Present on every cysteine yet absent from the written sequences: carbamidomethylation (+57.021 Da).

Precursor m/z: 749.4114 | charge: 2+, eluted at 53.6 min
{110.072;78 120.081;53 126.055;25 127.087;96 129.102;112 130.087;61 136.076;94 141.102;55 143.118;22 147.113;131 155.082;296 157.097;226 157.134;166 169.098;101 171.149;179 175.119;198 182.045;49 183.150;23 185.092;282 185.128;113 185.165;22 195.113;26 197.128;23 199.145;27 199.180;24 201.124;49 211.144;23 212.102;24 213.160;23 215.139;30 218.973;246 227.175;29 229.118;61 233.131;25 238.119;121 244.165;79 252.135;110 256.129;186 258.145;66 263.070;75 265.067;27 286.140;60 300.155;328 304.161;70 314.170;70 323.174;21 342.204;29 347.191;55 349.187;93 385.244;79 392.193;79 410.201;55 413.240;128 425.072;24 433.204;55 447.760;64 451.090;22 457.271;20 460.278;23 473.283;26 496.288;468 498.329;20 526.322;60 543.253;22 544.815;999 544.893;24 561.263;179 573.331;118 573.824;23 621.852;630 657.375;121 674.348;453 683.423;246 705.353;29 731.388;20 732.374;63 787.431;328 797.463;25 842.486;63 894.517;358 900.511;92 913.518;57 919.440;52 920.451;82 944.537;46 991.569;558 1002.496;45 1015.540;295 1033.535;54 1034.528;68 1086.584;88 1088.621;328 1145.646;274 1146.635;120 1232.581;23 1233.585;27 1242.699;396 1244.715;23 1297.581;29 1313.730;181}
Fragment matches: 175.119 y1 +R | 473.283 y4 +NAI | 683.423 y6 +PL | 797.463 y7 +N | 894.517 y8 +P | 447.760 y8^2+ | 991.569 y9 +P | 496.288 y9^2+ | 1088.621 y10 +P | 544.815 y10^2+ | 1145.646 y11 +G | 573.331 y11^2+ | 1242.699 y12 +P | 621.852 y12^2+ | 1313.730 y13 +A | 657.375 y13^2+ | 185.092 b2 +SP | 256.129 b3 +A | 410.201 b5 +PG | 238.119 b3-H2O | 392.193 b5-H2O | 157.097 a2 | 127.087 int. PG-CO | 141.102 int. PA-CO | 155.082 int. PG | 157.134 int. AI-CO | 169.098 int. PA | 183.150 int. PL-CO | 185.128 int. AI | 195.113 int. PP | 211.144 int. PL | 212.102 int. PN | 252.135 int. PGP | 323.174 int. PAPG | 349.187 int. PGPP
Top hit: SPAPGPPPNPLNAIR, probability 99%
Mods: none
Formula: C67H108N20O19
Calculated mass: 1496.8100 Da
Error: -1.1 ppm
Cleavages seen: 10 of 14
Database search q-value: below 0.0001
Species: Drosophila melanogaster
Stretches of unproven order: S1-P2, P10-L11, N12-I14

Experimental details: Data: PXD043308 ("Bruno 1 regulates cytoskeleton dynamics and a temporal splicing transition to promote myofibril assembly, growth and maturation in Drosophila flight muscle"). The biological source of the sample is Drosophila melanogaster. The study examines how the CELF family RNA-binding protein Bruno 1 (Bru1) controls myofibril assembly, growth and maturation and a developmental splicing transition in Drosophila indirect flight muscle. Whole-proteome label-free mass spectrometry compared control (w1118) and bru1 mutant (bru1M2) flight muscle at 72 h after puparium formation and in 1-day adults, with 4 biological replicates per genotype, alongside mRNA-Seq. The sample: material: flight muscle. Proteins were subjected to digestion with trypsin. Fragmentation: HCD; instrument: Q Exactive HF.